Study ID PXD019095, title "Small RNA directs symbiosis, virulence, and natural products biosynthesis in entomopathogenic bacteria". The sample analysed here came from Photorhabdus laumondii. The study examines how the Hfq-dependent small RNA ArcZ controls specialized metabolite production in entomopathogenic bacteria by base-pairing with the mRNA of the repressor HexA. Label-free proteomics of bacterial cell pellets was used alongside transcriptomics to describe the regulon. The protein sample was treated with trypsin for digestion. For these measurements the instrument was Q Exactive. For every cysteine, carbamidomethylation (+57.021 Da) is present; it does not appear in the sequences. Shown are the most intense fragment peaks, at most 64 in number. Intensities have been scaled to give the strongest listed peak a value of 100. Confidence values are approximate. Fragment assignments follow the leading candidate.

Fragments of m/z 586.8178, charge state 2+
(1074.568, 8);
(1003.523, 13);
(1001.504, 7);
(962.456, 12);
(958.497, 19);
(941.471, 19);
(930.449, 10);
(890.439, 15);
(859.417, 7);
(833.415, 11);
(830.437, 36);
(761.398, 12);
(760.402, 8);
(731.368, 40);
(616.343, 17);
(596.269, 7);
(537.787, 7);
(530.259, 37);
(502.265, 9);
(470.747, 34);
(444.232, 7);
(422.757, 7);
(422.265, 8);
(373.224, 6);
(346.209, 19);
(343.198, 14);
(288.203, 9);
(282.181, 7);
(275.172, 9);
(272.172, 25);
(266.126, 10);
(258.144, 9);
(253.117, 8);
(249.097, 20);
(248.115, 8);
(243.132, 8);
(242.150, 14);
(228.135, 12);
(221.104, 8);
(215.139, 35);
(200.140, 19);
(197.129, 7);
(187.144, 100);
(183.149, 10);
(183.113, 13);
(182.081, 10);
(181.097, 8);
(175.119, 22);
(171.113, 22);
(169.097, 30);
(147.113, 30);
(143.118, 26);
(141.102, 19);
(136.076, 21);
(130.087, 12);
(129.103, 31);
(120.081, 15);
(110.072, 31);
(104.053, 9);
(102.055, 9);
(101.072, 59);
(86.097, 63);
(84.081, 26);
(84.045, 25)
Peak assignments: 84.045 -> Imm-Q-NH3; 84.081 -> Imm-K-NH3; 86.097 -> Imm-L/I; 101.072 -> Imm-Q; 129.103 -> y1-H2O; 130.087 -> y1-NH3; 147.113 -> y1; 187.144 -> a2; 197.129 -> b2-H2O; 215.139 -> b2; 258.144 -> y2-NH3; 275.172 -> y2; 343.198 -> b3; 346.209 -> y3; 470.747 -> y9-H2O++; 616.343 -> y6; 731.368 -> y7; 830.437 -> y8; 941.471 -> y9-NH3; 958.497 -> y9
Match: TLQVDGNVAQK (prob. 99%)
Modifications: none
Chemical formula: C49H85N15O18
Calculated monoisotopic mass: 1171.6197 Da
Share of listed intensity explained: 51%
Backbone bonds with an ion: 7 of 10
Stretches of unproven order: T1-L2, G6-V8